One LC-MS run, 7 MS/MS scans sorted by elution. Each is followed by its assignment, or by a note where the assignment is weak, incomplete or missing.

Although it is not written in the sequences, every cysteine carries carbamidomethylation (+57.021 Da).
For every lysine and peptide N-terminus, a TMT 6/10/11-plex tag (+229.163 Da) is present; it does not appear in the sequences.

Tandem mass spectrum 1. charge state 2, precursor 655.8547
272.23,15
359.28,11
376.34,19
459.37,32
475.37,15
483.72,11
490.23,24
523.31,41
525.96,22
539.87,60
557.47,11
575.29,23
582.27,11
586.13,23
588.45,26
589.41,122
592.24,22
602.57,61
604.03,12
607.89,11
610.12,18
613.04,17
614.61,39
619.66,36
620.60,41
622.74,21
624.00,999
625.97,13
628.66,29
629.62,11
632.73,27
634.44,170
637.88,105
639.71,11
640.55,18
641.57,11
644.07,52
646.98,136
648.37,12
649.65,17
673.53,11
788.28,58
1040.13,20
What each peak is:
y2+ 523.31
y3+ 637.88
b4+ 586.13
b6+ 788.28
a3+ 459.37
precursor-H2O++ 646.98
Leading candidate: EAGVSDM[Oxidation]K - favoured; alternatively EDLNSM[Oxidation]K - outside chance
The evidence is split between these peptides.

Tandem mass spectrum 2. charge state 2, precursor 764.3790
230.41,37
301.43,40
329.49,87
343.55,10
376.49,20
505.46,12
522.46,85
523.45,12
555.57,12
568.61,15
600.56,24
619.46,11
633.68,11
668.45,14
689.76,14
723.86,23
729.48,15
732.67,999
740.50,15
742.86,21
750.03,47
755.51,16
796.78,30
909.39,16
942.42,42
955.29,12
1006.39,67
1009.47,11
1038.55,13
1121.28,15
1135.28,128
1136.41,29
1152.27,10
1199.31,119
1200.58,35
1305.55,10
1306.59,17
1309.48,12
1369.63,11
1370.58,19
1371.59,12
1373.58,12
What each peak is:
y4+ 522.46
y10+ 1199.31
y10++ 600.56
b1+ 329.49
b7+ 1006.39
b8-H2O+ 1135.28
a1+ 301.43
y4+ 13C 523.45
b8-H2O+ 13C 1136.41
Leading candidate: VPM[Oxidation]ASCDFSIR - probable
From protein: Lysosomal acid glucosylceramidase (GBA1, P04062)

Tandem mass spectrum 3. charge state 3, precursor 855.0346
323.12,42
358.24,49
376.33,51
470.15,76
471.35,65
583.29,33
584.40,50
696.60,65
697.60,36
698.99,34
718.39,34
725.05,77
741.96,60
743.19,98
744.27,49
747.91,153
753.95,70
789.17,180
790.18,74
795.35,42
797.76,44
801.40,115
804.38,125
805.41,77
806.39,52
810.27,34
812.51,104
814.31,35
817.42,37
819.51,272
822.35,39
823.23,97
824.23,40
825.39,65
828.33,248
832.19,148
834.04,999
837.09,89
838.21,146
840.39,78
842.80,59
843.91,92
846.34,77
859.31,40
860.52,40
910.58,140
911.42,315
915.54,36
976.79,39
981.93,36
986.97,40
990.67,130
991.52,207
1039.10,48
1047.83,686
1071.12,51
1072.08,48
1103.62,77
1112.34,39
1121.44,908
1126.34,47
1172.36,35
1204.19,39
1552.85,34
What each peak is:
y3+ 323.12
y4+ 470.15
y5+ 583.29
y6+ 743.19
b5+ 718.39
b6+ 817.42
b12++ 789.17
b13++ 846.34
b14++ 911.42
b15++ 990.67
b16++ 1047.83
b17++ 1121.44
y9-NH3+ 1126.34
b13-NH3++ 838.21
y6+ 13C 744.27
Leading candidate: NTAAMVCSLENRDECLM[Oxidation]CGS - probable
From protein: Ribonucleoside-diphosphate reductase large subunit (RRM1, P23921)

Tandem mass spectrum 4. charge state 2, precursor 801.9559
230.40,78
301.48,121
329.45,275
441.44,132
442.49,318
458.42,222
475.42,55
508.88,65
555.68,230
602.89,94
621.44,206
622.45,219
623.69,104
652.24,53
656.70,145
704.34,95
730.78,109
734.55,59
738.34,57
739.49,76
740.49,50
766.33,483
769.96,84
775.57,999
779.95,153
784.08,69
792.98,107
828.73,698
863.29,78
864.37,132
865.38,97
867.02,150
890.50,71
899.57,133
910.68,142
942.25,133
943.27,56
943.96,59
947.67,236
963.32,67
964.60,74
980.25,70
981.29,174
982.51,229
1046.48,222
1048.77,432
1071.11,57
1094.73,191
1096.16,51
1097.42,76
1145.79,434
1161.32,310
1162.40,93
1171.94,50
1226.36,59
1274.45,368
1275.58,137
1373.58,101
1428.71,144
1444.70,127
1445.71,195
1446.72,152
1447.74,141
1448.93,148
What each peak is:
y4+ 458.42
y6+ 704.34
y7+ 775.57
y8+ 890.50
y9+ 947.67
y10+ 1048.77
y12+ 1274.45
b1+ 329.45
b2+ 442.49
b3+ 555.68
b4+ 656.70
b6+ 828.73
b7+ 899.57
b9+ 1145.79
b12+ 1428.71
y4-NH3+ 441.44
a1+ 301.48
precursor-H2O++ 792.98
y12+ 13C 1275.58
Leading candidate: VIITGDAFVPGER - secure
From protein: Lysocardiolipin acyltransferase 1 (LCLAT1, Q6UWP7)

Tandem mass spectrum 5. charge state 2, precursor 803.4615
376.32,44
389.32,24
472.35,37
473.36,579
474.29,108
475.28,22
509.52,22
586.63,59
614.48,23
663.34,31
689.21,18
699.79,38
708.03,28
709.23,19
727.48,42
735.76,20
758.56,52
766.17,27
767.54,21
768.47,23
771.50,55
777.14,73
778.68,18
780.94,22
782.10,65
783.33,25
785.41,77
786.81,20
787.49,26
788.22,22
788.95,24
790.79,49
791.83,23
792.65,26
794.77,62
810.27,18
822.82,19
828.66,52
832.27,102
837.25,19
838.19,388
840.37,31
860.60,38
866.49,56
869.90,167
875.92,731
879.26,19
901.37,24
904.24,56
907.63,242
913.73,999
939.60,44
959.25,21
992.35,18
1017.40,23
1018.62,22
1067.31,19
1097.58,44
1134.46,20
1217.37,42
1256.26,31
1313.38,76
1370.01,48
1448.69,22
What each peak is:
y3+ 389.32
b3+ 472.35
b5+ 614.48
b6+ 727.48
b7+ 840.37
b8+ 939.60
Leading candidate: GANAALLVYDITR - probable
From protein: Ras-related protein Rab-17 (RAB17, Q9H0T7)

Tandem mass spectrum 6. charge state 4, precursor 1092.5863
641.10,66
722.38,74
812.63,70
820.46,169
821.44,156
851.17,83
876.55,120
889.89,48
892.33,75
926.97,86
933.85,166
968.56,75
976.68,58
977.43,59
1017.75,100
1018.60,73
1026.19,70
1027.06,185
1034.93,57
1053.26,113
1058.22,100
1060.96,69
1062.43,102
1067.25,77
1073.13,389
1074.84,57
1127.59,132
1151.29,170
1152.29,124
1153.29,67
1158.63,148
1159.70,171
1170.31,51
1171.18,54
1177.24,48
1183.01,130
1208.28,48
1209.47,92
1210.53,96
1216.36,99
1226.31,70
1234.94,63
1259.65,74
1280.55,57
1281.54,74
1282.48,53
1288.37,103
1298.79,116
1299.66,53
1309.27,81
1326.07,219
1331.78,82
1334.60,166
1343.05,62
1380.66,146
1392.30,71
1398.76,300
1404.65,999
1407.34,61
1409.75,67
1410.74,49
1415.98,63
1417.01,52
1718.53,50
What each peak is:
y3+ 820.46
y5+ 1062.43
y6+ 1209.47
y7+ 1280.55
y8+ 1409.75
y10++ 851.17
y14++ 1058.22
y16++ 1158.63
y17++ 1208.28
y19++ 1309.27
y22+++ 1073.13
y26+++ 1183.01
b4+ 722.38
b6+ 892.33
b9+ 1151.29
b13++ 926.97
b17++ 1127.59
b20++ 1298.79
b21++ 1334.60
b15-H2O++ 1017.75
b9+ 13C 1152.29
y8+ 13C 1410.74
Leading candidate: YLSEVASGDNKQTTVSNSQQAYQEAFEISKK - secure
From protein: 14-3-3 protein beta/alpha (YWHAB, P31946)

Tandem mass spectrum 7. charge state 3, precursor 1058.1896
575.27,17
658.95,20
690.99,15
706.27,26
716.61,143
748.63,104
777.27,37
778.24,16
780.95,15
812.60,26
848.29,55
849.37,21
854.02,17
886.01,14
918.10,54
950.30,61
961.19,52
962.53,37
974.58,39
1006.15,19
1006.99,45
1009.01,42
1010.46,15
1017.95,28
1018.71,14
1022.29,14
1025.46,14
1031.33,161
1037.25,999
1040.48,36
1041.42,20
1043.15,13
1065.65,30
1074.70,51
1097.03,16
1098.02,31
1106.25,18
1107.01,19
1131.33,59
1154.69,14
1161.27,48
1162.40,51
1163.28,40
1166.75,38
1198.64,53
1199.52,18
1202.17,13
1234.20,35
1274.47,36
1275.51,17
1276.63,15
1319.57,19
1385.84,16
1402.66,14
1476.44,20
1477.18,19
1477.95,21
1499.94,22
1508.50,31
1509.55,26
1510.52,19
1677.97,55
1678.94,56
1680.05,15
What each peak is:
y6+ 706.27
y7+ 777.27
y8+ 848.29
y12+ 1274.47
y15+ 1677.97
b8++ 748.63
b16++ 1198.64
b17++ 1234.20
b22++ 1499.94
y7+ 13C 778.24
y8+ 13C 849.37
y12+ 13C 1275.51
y15+ 13C 1678.94
Leading candidate: NEM[Oxidation]NCKEDQFQLSLLAAMGNTQR - secure
From protein: Coatomer subunit beta (COPB1, P53618)

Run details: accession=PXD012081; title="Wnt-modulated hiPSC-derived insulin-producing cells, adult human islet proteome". Species: Homo sapiens. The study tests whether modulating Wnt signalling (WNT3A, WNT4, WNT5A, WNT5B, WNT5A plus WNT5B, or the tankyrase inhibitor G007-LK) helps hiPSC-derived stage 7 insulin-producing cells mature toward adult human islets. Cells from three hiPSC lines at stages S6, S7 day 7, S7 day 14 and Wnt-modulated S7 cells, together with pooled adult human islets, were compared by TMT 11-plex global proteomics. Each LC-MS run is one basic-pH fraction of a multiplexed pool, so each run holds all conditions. Cells and islets lysed, FASP digestion, TMT 11-plex labelling, offline basic pH reversed-phase fractionation into 12 fractions; nanoLC (Accucore C18, 2.5 h gradient) on Orbitrap Fusion with multi-notch SPS-MS3 quantification. Recorded for this sample: run type: fraction series; material: hiPSC-derived pancreatic endocrine cells and adult pancreatic islets (mixed in TMT pool); extract: basic pH reversed-phase peptide fraction. Proteins were subjected to digestion with trypsin. Tandem mass spectra were obtained on Orbitrap Fusion by means of CID fragmentation. The fragment scans are low resolution (about ±0.5 m/z).